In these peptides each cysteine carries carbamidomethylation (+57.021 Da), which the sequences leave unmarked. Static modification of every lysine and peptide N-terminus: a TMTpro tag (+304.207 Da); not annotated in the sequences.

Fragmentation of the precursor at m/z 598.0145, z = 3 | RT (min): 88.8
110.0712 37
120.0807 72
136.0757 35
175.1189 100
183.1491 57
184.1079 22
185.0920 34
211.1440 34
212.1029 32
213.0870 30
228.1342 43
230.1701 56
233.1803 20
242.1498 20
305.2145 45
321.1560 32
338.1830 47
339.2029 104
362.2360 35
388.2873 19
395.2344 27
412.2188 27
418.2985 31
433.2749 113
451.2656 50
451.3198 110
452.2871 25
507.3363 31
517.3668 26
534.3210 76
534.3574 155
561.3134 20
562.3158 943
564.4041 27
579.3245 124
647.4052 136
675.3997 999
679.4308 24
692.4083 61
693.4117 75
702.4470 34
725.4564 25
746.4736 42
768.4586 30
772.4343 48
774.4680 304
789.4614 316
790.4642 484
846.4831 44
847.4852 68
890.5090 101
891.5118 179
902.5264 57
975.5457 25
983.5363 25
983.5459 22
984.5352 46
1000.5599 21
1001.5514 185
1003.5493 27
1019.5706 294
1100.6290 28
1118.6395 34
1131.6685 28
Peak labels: 136.0757 [imm Y] | 175.1189 [y1] | 183.1491 [PL-CO internal] | 211.1440 [PL internal] | 228.1342 [VQ internal] | 242.1498 [LQ internal] | 305.2145 [intact tag] | 321.1560 [y2-NH3] | 338.1830 [y2] | 339.2029 [PLQ internal] | 362.2360 [b1] | 395.2344 [y6++] | 433.2749 [b2] | 451.2656 [y3] | 452.2871 [PLQL internal] | 534.3210 [a3] | 561.3134 [y4-H2O] | 562.3158 [b3] | 579.3245 [y4] | 647.4052 [a4] | 675.3997 [b4] | 692.4083 [y5] | 746.4736 [a5] | 772.4343 [y6-NH3] | 774.4680 [b5] | 789.4614 [y6] | 890.5090 [y7] | 902.5264 [b6] | 1000.5599 [y8-H2O] | 1100.6290 [b8]
Peptide call: GAELVQTPLQLYR (99%)
Molecular formula: C75[13C]7H135N19[15N]2O23
Precursor error: +0.1 ppm
Bonds covered: 12 of 12
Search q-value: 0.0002
Protein: LYR motif-containing protein 9 (Lyrm9, B2RZD7)
Species: Rattus norvegicus

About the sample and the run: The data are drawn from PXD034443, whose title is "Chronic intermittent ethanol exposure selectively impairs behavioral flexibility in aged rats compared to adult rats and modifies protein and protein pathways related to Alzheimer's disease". The sample comes from Rattus norvegicus. Cleaved with trypsin. Note that the instrument was Q Exactive HF.